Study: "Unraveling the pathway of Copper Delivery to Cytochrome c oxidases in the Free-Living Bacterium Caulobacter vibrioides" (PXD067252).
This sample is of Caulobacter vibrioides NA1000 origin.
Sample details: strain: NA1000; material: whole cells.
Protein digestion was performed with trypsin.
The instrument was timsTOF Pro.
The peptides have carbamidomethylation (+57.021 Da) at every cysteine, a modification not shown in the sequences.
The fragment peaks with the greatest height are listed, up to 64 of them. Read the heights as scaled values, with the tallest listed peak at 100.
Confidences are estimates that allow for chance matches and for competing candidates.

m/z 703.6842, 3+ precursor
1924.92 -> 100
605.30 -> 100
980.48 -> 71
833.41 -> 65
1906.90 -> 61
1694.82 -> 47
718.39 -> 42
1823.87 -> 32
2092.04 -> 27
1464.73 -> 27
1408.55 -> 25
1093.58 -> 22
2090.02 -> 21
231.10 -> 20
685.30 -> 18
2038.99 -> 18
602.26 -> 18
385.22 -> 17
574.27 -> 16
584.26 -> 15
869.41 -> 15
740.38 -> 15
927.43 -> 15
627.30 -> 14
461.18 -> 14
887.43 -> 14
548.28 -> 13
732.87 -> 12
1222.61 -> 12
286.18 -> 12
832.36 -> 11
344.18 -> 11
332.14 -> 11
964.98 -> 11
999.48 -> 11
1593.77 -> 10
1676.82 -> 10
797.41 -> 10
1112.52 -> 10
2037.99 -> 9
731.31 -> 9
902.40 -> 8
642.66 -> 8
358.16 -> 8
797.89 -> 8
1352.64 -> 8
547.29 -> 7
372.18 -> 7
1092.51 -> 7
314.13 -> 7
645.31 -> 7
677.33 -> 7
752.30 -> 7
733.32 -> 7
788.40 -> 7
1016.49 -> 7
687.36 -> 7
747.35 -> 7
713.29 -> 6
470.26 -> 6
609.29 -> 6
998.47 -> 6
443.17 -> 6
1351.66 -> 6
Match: ALTETELEELFDLGYHTK
Reliability: almost certain, 99%
Alternatives: none
Modifications: none
Formula: C95H145N21O33
Monoisotopic mass: 2108.0314 Da
Precursor mass error: -0.3 ppm
From protein: Adenylosuccinate lyase (CCNA_02572, A0A0H3CCG5)
Taxon: Caulobacter vibrioides
Peak labels: y3 at 385.22; y4 at 548.28; y5 at 605.30; y6 at 718.39; y7 at 833.41; y8 at 980.48; y9 at 1093.58; y9(2+) at 547.29; y10 at 1222.61; y11 at 1351.66; y12 at 1464.73; y12(2+) at 732.87; y13 at 1593.77; y14 at 1694.82; y15 at 1823.87; y16 at 1924.92; y17 at 2037.99; b3 at 286.18; b6 at 645.31; b8 at 887.43; b9 at 1016.49; y13-H2O(2+) at 788.40; y14-H2O at 1676.82; y16-H2O at 1906.90; b6-H2O at 627.30; b7-H2O at 740.38; b8-H2O at 869.41; b9-H2O at 998.47; internal-TE at 231.10; internal-TET-H2O at 314.13; internal-TET at 332.14; internal-LTE at 344.18; internal-ELE at 372.18; internal-TETE at 461.18; y17+i at 2038.99